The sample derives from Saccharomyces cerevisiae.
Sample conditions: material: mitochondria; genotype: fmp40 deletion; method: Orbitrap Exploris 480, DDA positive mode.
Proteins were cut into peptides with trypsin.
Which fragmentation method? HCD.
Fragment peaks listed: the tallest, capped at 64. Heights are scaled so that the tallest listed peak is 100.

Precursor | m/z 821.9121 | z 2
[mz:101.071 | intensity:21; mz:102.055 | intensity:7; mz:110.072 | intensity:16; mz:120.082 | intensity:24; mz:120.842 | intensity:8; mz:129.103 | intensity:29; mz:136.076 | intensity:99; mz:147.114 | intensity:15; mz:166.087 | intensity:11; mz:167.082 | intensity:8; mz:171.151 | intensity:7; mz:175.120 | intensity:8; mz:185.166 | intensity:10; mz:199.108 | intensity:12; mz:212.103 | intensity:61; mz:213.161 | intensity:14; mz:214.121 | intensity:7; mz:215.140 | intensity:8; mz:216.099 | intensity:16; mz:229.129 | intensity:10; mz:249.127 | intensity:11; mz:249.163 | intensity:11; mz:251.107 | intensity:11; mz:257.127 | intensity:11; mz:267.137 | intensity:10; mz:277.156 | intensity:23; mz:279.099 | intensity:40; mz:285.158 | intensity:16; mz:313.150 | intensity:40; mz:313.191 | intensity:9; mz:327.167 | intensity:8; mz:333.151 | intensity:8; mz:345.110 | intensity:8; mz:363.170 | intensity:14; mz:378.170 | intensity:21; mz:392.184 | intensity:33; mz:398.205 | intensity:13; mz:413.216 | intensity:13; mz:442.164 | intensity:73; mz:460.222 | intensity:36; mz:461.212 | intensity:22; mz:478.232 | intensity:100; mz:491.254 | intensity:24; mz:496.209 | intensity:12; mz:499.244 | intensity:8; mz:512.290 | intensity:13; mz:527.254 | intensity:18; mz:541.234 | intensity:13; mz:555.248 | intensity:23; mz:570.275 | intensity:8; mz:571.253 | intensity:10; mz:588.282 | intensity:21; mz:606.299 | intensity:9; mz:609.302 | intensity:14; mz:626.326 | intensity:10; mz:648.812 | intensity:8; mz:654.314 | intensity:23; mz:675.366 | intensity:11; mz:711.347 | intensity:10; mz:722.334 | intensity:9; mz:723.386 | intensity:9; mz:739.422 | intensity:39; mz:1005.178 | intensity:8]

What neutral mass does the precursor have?
The neutral mass is 1641.810 Da, from (m/z − 1.00728) × 2.

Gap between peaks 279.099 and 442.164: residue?
The separation is 163.065, consistent with tyrosine (Y) at residue mass 163.063.

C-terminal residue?
F, that is, phenylalanine.

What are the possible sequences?
YDYLVVGVGAQPNTF
Posterior probability: 99%

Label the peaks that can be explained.
  101.071 immonium Q
  120.082 immonium F
  136.076 immonium Y
  166.087 y1
  185.166 int(LV-CO)
  212.103 int(PN)
  213.161 int(LV)
  214.121 int(GVG)
  216.099 int(NT)
  249.127 y2-H2O
  249.163 int(YL-CO)
  251.107 a2
  257.127 int(GAQ)
  267.137 y2
  277.156 int(YL)
  279.099 b2
  285.158 int(GVGA)
  313.150 int(PNT)
  363.170 y3-H2O
  392.184 int(DYL)
  442.164 b3
  460.222 y4-H2O
  461.212 y4-NH3
  478.232 y4
  491.254 int(DYLV)
  527.254 a4
  555.248 b4
  588.282 y5-H2O
  606.299 y5
  626.326 a5
  654.314 b5

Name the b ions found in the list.
b2, b3, b4 and b5.

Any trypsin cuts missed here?
No.

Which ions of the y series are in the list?
y1, y2, y4 and y5.

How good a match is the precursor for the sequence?
From the calculated m/z, 821.9092, an error of +3.5 ppm follows.